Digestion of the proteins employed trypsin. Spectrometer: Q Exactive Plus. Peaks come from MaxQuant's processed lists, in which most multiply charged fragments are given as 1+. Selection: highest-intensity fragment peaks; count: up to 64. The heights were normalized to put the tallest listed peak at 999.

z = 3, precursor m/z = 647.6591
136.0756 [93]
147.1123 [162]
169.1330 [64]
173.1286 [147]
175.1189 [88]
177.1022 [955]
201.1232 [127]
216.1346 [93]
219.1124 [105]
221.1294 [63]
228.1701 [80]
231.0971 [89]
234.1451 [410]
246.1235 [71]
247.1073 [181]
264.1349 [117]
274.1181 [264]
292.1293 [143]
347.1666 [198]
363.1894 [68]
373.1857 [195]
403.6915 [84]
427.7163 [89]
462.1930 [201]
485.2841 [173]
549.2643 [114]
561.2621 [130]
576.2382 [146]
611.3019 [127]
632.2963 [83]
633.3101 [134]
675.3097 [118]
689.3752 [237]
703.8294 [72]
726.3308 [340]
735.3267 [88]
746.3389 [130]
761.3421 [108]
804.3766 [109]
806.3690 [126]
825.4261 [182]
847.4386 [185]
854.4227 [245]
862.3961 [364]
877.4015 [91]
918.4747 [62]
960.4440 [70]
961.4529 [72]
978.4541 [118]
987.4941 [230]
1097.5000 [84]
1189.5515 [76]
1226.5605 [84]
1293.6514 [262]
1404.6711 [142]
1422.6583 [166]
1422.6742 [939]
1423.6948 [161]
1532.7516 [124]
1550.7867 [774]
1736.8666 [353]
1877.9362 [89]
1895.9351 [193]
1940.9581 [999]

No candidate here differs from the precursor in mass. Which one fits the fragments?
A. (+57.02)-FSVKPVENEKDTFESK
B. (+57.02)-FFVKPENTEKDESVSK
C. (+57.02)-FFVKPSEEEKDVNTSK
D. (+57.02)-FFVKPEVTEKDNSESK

Which one? A, (+57.02)-FSVKPVENEKDTFESK.

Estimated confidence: 85%
Assignments: precursor = 1940.9581; a1 = 177.1022; y12 = 1422.6742; y13 = 1550.7867; y2 = 234.1451; y15 = 1736.8666; y6 = 726.3308; b2-H2O = 274.1181; y7 = 854.4227; b3-H2O = 373.1857; y14(2+) = 825.4261; y1 = 147.1123; b2 = 292.1293; y12-H2O = 1404.6711; y5 = 611.3019; y13-H2O = 1532.7516; a2 = 264.1349; y9(2+) = 549.2643; y2-H2O = 216.1346; y7(2+) = 427.7163; y10 = 1226.5605; y9 = 1097.5000; int(VK) = 228.1701; y3 = 363.1894